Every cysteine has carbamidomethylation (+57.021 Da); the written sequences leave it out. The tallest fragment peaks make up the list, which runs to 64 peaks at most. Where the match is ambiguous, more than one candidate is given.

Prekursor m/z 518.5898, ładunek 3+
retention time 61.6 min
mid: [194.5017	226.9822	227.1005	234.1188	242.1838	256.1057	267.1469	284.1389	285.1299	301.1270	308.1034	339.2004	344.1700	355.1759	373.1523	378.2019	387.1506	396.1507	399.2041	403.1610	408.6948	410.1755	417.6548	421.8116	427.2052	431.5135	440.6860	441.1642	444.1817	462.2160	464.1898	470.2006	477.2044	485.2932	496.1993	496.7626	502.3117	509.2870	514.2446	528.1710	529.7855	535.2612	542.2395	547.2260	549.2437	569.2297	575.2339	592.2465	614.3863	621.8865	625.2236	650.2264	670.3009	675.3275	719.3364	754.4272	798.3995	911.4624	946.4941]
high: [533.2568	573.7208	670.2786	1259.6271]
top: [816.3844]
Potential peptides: {"FFSDLKPWADAEK": "90%"}
Elemental formula: C74H104N16O21 | Monoisotopic mass: 1552.7562 Da | Cleavages seen: 5 of 12 | Observed mass: 1552.748 Da
Ion assignments: 816.3844 = y7, 533.2568 = y5, 1259.6271 = y11, 670.2786 = internal-PWADAE, 373.1523 = internal-WAD, 470.2006 = internal-PWAD, 462.2160 = y4, 267.1469 = a2, 719.3364 = y6, 408.6948 = y7++, 355.1759 = internal-PWA, 387.1506 = internal-ADAE

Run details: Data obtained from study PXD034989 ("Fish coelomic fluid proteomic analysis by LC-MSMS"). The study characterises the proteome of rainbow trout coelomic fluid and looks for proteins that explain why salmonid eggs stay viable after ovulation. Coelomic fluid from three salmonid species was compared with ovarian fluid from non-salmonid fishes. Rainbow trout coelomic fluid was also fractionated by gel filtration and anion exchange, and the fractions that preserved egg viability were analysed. The protease here was trypsin. The data come from timsTOF Pro.